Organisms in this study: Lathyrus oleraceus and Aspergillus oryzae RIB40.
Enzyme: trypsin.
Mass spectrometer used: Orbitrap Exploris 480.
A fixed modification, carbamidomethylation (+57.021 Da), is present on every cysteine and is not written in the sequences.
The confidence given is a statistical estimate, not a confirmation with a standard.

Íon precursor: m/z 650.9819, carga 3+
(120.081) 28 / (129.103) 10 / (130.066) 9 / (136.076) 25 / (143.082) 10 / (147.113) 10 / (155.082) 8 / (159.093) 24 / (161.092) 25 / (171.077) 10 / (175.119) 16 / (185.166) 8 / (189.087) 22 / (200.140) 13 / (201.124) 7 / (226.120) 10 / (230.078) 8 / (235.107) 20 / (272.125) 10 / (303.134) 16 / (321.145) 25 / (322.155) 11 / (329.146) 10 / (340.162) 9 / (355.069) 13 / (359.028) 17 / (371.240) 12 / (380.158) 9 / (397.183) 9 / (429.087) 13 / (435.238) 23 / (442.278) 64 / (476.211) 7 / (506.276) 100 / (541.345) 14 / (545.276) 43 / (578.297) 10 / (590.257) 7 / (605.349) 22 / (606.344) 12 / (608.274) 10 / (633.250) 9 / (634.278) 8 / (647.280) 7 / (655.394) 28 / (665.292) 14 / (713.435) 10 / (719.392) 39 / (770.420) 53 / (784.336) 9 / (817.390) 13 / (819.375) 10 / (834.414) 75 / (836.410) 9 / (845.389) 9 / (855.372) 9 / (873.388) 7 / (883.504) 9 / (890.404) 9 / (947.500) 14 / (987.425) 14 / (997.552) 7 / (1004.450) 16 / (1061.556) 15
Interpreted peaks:
  175.119 y1
  322.155 y2
  435.238 y3
  506.276 y4
  605.349 y5
  719.392 y6
  834.414 y7
  947.500 y8
  1061.556 y9
  189.087 b2
  608.274 b6
  665.292 b7
  819.375 b9
  890.404 b10
  1004.450 b11
  371.240 y3-CH4SO
  442.278 y4-CH4SO
  541.345 y5-CH4SO
  655.394 y6-CH4SO
  770.420 y7-CH4SO
  817.390 y7-NH3
  883.504 y8-CH4SO
  997.552 y9-CH4SO
  171.077 b2-H2O
  272.125 b3-H2O
  329.146 b4-H2O
  476.211 b5-H2O
  590.257 b6-H2O
  647.280 b7-H2O
  873.388 b10-NH3
  987.425 b11-NH3
  161.092 a2
  155.082 internal-GP
  226.120 internal-PGA
  230.078 internal-DN
  340.162 internal-PGAN
  120.081 Imm-F
Possible identities:
* TSTGFNGPGANIDNVALM[Oxidation]R [99%]
Modifications: oxidation on M18 | Mass error: -1.4 ppm | Bond coverage: 13 of 18 | Protein match: deoxyribose-phosphate aldolase (AO090020000341, Q2U4H5) | Location: 187-205 | Measured neutral mass: 1949.924 Da | Order not shown by the fragments: T1-S2, T3-N6, P8-G9